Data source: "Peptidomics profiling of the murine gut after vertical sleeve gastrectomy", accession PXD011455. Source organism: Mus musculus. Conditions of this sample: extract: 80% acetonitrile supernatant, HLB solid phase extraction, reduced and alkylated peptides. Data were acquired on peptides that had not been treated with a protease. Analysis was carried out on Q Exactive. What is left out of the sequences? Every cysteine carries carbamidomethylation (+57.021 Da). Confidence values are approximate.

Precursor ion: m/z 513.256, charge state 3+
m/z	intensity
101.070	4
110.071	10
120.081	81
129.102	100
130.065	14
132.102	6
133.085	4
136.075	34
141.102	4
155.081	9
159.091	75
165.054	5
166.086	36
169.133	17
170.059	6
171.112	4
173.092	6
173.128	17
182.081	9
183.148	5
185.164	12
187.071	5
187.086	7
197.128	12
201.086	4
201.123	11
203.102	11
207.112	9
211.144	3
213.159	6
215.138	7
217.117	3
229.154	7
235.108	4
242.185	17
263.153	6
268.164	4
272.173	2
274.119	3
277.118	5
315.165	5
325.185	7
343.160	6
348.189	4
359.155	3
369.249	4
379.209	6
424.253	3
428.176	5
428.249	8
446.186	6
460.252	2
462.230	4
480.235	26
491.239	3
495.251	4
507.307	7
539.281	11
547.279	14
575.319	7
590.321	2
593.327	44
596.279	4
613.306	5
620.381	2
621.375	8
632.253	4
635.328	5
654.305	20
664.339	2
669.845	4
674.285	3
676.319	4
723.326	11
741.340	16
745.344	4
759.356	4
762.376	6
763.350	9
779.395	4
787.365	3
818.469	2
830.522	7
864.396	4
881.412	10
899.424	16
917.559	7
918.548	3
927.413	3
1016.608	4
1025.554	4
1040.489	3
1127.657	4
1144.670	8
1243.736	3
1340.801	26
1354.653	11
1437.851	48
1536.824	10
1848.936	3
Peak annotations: y1+ +F (166.086), y5+ (593.327), y6+ +W (779.395), y8++ +DS (491.239), b2+ +EA (201.086), b7+ (759.356), y2-H2O+ (277.118), y4-H2O+ (462.230), y5-H2O+ (575.319), y6-NH3+ (762.376), b4-H2O+ (424.253), b5-H2O+ (539.281), b6-H2O+ (654.305), b7-H2O+ (741.340), b8-H2O+ (927.413), b9-H2O+ (1040.489), b11-H2O++ (613.306), b12-H2O+ (1354.653), a2+ (173.092), internal KGE (315.165), internal KDD (359.155), internal ALKD (428.249), internal KDDS (446.186), imm. F (120.081), imm. W (159.091)
Best hit: EALKDDSWLKGEF (0.90)
PTMs: none
Formula: C70H104N16O23
Monoisotopic mass: 1536.7460 Da
Share of listed intensity explained: 35%
Cleavages seen: 5 of 12
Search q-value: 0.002
Protein: Malate dehydrogenase, cytoplasmic (Mdh1, P14152)
Residues: 211-223
Order not shown by the fragments: E1-A2, L3-D5, D6-S7, L9-E12